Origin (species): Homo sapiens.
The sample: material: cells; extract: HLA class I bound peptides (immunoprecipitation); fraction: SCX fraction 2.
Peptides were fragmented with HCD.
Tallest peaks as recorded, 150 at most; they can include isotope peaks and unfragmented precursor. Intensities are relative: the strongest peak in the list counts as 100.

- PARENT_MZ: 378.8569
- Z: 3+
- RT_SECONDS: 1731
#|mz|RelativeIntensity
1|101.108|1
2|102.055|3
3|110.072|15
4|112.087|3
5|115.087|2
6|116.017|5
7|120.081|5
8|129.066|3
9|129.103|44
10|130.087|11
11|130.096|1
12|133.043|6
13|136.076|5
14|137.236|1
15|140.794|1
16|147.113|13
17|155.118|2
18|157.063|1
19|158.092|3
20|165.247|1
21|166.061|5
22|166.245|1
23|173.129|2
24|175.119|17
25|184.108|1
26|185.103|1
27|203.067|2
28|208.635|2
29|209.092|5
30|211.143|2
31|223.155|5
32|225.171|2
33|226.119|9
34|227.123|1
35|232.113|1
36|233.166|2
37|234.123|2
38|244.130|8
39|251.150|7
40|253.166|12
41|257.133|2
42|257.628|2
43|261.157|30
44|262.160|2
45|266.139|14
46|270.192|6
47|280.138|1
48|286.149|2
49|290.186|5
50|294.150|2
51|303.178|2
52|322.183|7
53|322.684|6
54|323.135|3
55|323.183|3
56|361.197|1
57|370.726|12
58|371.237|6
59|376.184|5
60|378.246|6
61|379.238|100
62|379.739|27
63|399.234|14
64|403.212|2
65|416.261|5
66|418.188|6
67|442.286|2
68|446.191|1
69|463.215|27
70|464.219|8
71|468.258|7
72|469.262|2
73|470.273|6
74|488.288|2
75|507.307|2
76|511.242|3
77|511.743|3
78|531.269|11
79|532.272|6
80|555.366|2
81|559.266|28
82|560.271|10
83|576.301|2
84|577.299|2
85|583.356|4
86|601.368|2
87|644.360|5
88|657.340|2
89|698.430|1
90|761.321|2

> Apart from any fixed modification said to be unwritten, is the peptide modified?
Yes, this peptide carries carbamidomethylation on C4.

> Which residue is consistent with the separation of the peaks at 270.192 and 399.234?
Gap: 129.042 | Match: glutamate (E) | Residue mass: 129.043

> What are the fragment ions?
147.113 = y1+ | 261.157 = y2+ | 376.184 = y3+ | 463.215 = y4+ | 232.113 = y4++ | 576.301 = y5+ | 511.242 = y8++ | 270.192 = b2+ | 399.234 = b3+ | 559.266 = b4+ | 280.138 = b4++ | 129.103 = y1-H2O+ | 130.087 = y1-NH3+ | 244.130 = y2-NH3+ | 446.191 = y4-NH3+ | 253.166 = b2-NH3+ | 371.237 = a3+ | 531.269 = a4+ | 101.108 = immonium K | 102.055 = immonium E | 112.087 = immonium R-NH3 | 133.043 = immonium C(cam) | 262.160 = y2+ isotope | 464.219 = y4+ isotope | 511.743 = y8++ isotope | 532.272 = a4+ isotope | 560.271 = b4+ isotope

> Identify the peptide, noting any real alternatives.
IREC(cam)ISDNK, confident, 99%

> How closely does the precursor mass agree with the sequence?
Against the calculated m/z of 378.8572, the error is -0.9 ppm.

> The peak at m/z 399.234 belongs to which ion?
The ion at m/z 399.234 is b3+, corresponding to the first 3 residues (IRE), charge 1+.

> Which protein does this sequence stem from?
Microtubule-actin cross-linking factor 1, isoforms 6/7 (MACF1, O94854), residues 2054 to 2062.

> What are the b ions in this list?
b2, b3 and b4.